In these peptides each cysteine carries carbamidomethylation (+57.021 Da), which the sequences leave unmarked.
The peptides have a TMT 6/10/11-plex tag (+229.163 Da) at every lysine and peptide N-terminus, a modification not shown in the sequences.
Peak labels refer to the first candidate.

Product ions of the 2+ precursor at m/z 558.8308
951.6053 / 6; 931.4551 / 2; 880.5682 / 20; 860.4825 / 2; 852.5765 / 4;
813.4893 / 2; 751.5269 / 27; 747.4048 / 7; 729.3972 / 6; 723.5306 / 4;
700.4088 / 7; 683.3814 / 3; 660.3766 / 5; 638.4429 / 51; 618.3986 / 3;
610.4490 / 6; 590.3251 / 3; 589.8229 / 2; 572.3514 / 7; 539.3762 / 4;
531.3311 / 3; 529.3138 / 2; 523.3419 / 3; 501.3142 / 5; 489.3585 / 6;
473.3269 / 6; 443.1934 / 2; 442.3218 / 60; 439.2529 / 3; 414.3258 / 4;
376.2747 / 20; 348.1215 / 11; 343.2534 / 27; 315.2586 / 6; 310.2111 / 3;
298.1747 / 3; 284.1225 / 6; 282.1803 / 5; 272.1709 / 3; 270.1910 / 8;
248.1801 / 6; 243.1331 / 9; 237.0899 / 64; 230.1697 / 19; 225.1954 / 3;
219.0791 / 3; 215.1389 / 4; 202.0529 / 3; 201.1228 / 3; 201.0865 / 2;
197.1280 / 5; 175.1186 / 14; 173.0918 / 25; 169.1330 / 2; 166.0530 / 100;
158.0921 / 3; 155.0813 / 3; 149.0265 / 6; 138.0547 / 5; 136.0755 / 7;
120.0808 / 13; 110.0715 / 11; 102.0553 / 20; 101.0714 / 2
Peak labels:
- 166.0530: y1
- 237.0899: y2
- 442.3218: b2
- 638.4429: b4
- 751.5269: b5
- 343.2534: b1
- 173.0918: y2-CH4SO
- 102.0553: E immonium
- 880.5682: b6
- 230.1697: cleaved tag
- 348.1215: y3-H2O
- 243.1331: int(LE)
- 951.6053: b7
- 315.2586: a1
- 610.4490: a4
- 197.1280: int(VP)
- 852.5765: a6
- 723.5306: a5
- 539.3762: b3
- 414.3258: a2
- 215.1389: int(LE-CO)
- 439.2529: int(PVLE)
- 310.2111: int(PVL)
- 219.0791: y2-H2O
- 201.0865: int(EA)
- 169.1330: int(VP-CO)
Candidate: IVPVLEAM[Oxidation] [0.99]
Calculated mass: 1115.6463 Da
Error: +0.6 ppm
Matched intensity: 71%
Protein match: Chorismate synthase (aroC, A0ABX6NEE7)
Location: 333-340
Precursor neutral mass: 1115.647 Da

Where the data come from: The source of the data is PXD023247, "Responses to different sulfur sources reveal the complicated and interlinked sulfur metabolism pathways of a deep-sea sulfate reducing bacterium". The sample originates from Oceanidesulfovibrio marinus. Experimental condition: run type: fraction series; strain: CS1; material: cells. For digestion, trypsin was used. The instrument in this experiment was Q Exactive Plus; ions were fragmented by HCD.